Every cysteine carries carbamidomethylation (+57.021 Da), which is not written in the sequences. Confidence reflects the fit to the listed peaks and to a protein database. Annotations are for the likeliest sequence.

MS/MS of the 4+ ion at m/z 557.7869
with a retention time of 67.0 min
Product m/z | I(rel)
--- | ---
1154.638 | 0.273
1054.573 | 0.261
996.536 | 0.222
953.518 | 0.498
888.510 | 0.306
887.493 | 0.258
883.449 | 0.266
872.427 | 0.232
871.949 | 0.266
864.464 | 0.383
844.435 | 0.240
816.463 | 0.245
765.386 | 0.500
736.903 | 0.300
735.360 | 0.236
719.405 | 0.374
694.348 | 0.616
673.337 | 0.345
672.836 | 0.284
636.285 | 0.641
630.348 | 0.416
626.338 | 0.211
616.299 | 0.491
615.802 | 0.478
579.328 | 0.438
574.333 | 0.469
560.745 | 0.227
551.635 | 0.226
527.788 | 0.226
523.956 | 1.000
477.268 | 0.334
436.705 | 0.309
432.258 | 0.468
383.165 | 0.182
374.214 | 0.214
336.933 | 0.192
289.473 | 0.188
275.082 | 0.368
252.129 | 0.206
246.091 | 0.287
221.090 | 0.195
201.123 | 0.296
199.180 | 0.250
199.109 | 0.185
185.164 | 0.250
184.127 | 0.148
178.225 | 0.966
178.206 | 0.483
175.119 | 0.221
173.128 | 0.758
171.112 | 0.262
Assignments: 175.119 (y1 +R) | 432.258 (y4 +GLS) | 579.328 (y5 +F) | 694.348 (y6 +D) | 765.386 (y7 +A) | 864.464 (y8 +V) | 275.082 (b2 +NC)
Best hit: NCLVGENHVVK(gg)VADFGLSR
Est. probability: 90%
Molecular formula: C95H154N30O30S
Explained intensity: 17%
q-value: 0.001
From protein: Tyrosine-protein kinase ABL2 (ABL2, P42684)
Species: Homo sapiens

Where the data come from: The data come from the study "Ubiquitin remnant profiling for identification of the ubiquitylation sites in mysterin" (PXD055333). In terms of species, the sample is from Homo sapiens. Sample details: strain: HEK293T; material: cells; genotype: mysterin RZ finger mutant (H4509A) overexpression; extract: K-ε-GG ubiquitin remnant peptide enrichment. Proteins were digested with trypsin. Instrument: Orbitrap Fusion Lumos (fragmentation by HCD).